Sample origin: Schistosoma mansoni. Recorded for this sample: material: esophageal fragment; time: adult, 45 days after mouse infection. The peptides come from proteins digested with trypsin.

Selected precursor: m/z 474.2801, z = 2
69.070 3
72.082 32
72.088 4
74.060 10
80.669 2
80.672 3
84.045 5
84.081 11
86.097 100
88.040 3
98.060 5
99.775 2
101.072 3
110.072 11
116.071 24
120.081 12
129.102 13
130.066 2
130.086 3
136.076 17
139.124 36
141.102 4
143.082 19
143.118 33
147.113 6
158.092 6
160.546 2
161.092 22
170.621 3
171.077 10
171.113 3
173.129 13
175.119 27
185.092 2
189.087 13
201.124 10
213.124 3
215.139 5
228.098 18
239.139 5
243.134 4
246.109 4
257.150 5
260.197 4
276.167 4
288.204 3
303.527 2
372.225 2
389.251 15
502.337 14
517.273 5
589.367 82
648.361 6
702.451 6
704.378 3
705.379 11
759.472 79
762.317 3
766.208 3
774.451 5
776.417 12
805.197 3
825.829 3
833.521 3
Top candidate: STGLSILTR
P(correct): 99%
Runners-up: none
PTMs: none
Formula: C40H74N12O14
Monoisotopic mass: 946.5447 Da
Precursor error: +1.0 ppm
Share of listed intensity explained: 60%
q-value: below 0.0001
Stretches of unproven order: S1-T2
Identified fragments:
69.070 3 ?
72.082 32 ?
72.088 4 ?
74.060 10 immonium T
80.669 2 ?
80.672 3 ?
84.045 5 ?
84.081 11 ?
86.097 100 immonium L/I
88.040 3 ?
98.060 5 ?
99.775 2 ?
101.072 3 ?
110.072 11 ?
116.071 24 ?
120.081 12 ?
129.102 13 ?
130.066 2 ?
130.086 3 ?
136.076 17 ?
139.124 36 ?
141.102 4 ?
143.082 19 ?
143.118 33 internal-GL-CO
147.113 6 ?
158.092 6 y1-NH3
160.546 2 ?
161.092 22 a2
170.621 3 ?
171.077 10 b2-H2O
171.113 3 internal-GL
173.129 13 internal-LS-CO
175.119 27 y1
185.092 2 ?
189.087 13 b2
201.124 10 internal-LS
213.124 3 ?
215.139 5 internal-LT
228.098 18 b3-H2O
239.139 5 ?
243.134 4 ?
246.109 4 b3
257.150 5 ?
260.197 4 ?
276.167 4 y2
288.204 3 ?
303.527 2 ?
372.225 2 y3-NH3
389.251 15 y3
502.337 14 y4
517.273 5 ?
589.367 82 y5
648.361 6 ?
702.451 6 y6
704.378 3 ?
705.379 11 ?
759.472 79 y7
762.317 3 ?
766.208 3 ?
774.451 5 ?
776.417 12 ?
805.197 3 ?
825.829 3 ?
833.521 3 ?